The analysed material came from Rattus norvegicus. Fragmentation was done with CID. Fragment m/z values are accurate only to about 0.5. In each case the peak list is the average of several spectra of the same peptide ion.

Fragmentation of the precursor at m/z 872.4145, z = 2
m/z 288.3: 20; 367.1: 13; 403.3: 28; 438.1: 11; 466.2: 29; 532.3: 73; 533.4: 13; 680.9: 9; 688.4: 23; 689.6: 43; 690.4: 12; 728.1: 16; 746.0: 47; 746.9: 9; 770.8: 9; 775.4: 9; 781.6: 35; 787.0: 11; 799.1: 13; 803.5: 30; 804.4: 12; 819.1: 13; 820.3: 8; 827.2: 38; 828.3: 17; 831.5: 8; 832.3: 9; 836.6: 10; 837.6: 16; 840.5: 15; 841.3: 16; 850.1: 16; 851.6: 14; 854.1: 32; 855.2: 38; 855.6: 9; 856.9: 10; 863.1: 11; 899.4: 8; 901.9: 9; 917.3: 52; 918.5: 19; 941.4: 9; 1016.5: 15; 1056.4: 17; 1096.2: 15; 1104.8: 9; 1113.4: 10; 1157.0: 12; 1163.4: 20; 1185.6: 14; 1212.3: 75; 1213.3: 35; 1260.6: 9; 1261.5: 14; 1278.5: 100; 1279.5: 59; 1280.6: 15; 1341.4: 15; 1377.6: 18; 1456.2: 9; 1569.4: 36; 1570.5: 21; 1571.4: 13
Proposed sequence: E[Glu->pyro-Glu]AALVDM[Oxidation]VNDGVEDLR
Estimated probability: 99%
Other contenders: none
PTMs: cyclisation to pyroglutamate on E1 and oxidation on M7 | Molecular formula: C72H118N20O28S | Calculated monoisotopic mass: 1742.8145 Da | Bond coverage: 14 of 15 | From protein: Glutathione S-transferase P (Gstp1, P04906) | Residues: 86-101
Fragment annotation:
| m/z | ion |
|---|---|
| 1278.5 | y11 |
| 1212.3 | b12 |
| 532.3 | y4 |
| 1279.5 | y11+i |
| 917.3 | y8 |
| 746.0 | y13^2 |
| 689.6 | y12^2 |
| 827.2 | b8 |
| 1569.4 | b15 |
| 1213.3 | b12+i |
| 781.6 | y14^2 |
| 803.5 | y7 |
| 466.2 | b5 |
| 403.3 | y3 |
| 688.4 | y6 |
| 1570.5 | b15+i |
| 288.3 | y2 |
| 1163.4 | y10 |
| 1377.6 | y12 |
| 828.3 | b8+i |
| 1056.4 | b10 |
| 728.1 | b7 |
| 1016.5 | y9 |
| 1341.4 | b13 |
| 1261.5 | y11-NH3 |
| 533.4 | y4+i |
| 367.1 | b4 |
| 804.4 | y7+i |
| 438.1 | a5 |
| 1113.4 | b11 |
| 941.4 | b9 |
| 899.4 | y8-H2O |